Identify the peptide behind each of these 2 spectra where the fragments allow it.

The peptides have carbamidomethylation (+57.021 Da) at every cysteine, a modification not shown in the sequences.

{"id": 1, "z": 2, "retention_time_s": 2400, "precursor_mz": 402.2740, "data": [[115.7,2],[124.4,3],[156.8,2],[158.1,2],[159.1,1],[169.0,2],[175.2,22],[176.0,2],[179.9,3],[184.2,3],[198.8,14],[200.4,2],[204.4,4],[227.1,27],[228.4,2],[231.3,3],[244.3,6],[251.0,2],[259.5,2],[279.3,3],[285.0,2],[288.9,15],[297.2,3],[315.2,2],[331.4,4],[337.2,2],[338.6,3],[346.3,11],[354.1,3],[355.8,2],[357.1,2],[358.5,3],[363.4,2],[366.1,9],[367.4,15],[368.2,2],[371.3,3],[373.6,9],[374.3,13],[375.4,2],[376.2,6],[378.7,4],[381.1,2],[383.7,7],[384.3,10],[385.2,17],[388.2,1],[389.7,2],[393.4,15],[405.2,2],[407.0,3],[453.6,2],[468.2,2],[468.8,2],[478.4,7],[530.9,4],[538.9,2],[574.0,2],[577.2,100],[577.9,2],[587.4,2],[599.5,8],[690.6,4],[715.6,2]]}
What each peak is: {"478.4": "y4", "577.2": "y5 +V", "227.1": "b2 +LL", "393.4": "precursor-H2O++"}
Matches:
#1 LLVAFLK: leaning, 80%
Precursor neutral mass: 802.533 Da

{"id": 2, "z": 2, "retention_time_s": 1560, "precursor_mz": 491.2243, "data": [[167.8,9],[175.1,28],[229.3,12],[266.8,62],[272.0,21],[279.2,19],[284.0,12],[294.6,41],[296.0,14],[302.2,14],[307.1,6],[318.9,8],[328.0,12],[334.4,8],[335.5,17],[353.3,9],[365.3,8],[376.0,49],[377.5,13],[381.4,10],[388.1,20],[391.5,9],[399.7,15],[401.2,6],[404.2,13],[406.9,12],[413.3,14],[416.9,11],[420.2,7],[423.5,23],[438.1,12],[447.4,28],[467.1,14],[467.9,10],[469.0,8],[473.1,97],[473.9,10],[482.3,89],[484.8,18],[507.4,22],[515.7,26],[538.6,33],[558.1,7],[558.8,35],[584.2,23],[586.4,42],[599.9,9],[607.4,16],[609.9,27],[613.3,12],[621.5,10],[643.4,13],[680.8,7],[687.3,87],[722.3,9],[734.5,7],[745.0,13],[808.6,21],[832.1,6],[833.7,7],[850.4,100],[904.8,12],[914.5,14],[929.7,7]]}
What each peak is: {"558.1": "y4", "687.3": "y5 +E", "850.4": "y6 +Y", "482.3": "precursor-H2O++"}
Matches:
#1 MYEYTFK: leaning, 75%
Precursor neutral mass: 980.434 Da

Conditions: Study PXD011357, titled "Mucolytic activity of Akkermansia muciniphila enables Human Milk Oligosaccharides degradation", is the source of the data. The sample is from Akkermansia muciniphila ATCC BAA-835. The study asks whether Akkermansia muciniphila can grow on human milk and degrade human milk oligosaccharides using its mucin-degrading enzymes. Label-free proteomics compared cells grown in basal medium with purified mucin (15 h) against cells grown with 10% human milk (48 h), with 4 biological replicates each and each gel lane cut into three slices. Recorded for this sample: strain: Muc T (ATCC BAA-835); material: cells; genotype: wild type; medium: basal medium with 0.5% purified mucin; time: 15 h. Proteolytic enzyme: trypsin. Peptides were fragmented with CID and the spectra were recorded on LTQ Orbitrap. Fragment tolerance: 0.5 m/z.